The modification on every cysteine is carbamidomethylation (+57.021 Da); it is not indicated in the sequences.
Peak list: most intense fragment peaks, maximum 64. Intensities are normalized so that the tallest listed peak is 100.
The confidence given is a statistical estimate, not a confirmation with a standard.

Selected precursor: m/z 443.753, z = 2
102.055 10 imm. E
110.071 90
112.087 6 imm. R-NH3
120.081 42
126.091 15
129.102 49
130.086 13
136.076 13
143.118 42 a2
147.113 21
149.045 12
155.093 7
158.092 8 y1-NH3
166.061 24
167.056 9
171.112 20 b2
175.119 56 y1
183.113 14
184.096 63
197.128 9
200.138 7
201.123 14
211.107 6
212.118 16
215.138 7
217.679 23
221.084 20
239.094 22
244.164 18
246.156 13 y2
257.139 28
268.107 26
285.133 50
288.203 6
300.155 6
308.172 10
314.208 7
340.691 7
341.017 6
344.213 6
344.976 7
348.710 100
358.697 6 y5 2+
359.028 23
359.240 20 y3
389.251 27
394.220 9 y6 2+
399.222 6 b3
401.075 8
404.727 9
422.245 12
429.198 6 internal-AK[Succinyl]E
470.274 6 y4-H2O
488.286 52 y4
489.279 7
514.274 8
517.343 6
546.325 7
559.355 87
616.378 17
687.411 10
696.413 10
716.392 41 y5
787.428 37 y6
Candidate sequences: {"VAK[Succinyl]EIAR": 0.99}
Molecular formula: C38H67N11O13; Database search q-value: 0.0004; Protein match: Protein CutA (Cuta, Q9CQ89); Location: 78-84; Species: Mus musculus; Precursor neutral mass: 885.491 Da; Order taken from the database: none

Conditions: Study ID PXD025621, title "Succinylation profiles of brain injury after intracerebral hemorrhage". The sample was sourced from Mus musculus. Brain tissue lysed in urea buffer with nicotinamide and trichostatin A, trypsin-digested, succinyllysine peptides enriched with antibody beads, C18 ZipTip desalting; EASY-nLC 1200 reverse-phase gradient, Q Exactive HF(-X) data-dependent HCD, label-free quantification. Sample details: strain: C57BL/6; material: brain tissue; treatment: sham (saline injection); time: 3 days after surgery; extract: succinyllysine-enriched peptides. The proteins were cleaved with trypsin. Recorded with HCD fragmentation (instrument: Q Exactive HF).